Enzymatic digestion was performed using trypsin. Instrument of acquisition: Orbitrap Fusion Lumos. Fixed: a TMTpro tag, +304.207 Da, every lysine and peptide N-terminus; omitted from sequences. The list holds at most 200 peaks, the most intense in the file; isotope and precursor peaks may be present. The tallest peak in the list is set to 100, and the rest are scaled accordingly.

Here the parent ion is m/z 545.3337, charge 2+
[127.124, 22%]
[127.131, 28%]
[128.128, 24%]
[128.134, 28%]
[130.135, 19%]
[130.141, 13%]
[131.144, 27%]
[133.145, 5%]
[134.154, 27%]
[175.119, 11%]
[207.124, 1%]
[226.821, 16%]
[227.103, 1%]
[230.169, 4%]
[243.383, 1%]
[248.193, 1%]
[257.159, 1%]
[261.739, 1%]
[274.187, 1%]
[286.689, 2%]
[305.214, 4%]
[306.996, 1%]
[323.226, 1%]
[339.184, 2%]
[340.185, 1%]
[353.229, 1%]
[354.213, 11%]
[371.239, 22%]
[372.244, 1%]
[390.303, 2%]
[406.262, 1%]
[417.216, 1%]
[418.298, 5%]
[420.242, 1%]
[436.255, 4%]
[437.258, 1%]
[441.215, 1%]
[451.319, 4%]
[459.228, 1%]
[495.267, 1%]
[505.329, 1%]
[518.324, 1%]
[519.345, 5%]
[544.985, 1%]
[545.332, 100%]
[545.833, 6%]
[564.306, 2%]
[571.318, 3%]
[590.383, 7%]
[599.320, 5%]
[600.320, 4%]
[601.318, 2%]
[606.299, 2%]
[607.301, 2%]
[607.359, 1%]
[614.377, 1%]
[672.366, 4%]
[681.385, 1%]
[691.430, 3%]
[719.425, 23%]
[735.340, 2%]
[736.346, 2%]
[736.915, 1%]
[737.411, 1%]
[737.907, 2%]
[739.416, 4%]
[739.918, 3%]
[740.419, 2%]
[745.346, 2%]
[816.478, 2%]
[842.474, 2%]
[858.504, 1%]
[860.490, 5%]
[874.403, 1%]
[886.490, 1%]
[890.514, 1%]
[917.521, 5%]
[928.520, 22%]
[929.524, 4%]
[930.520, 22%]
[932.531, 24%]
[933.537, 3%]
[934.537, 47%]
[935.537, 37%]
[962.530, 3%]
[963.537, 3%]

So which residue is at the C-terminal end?
Arginine, R.

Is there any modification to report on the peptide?
No modifications to list.

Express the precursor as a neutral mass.
In daltons, 1088.653, from (m/z − 1.00728) × 2.

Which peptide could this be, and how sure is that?
LTAEPVR 99%

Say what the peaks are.
175.119 = y1; 274.187 = y2; 371.239 = y3; 571.318 = y5; 672.366 = y6; 418.298 = b1; 519.345 = b2; 590.383 = b3; 719.425 = b4; 816.478 = b5; 257.159 = y2-NH3; 353.229 = y3-H2O; 354.213 = y3-NH3; 390.303 = a1; 691.430 = a4; 545.332 = p^2+; 305.214 = whole tag; 127.124 = reporter ion; 127.131 = reporter ion; 128.128 = reporter ion; 128.134 = reporter ion; 130.135 = reporter ion; 130.141 = reporter ion; 131.144 = reporter ion; 133.145 = reporter ion; 134.154 = reporter ion; 372.244 = y3 M+1; 545.833 = p^2+ M+1

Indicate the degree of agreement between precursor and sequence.
Error in ppm: +1.3 (calculated m/z 545.3330).

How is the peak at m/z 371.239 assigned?
The ion at m/z 371.239 is y3, corresponding to the last 3 residues (PVR), charge 1+.

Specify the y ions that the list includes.
y1, y2, y3, y5 and y6.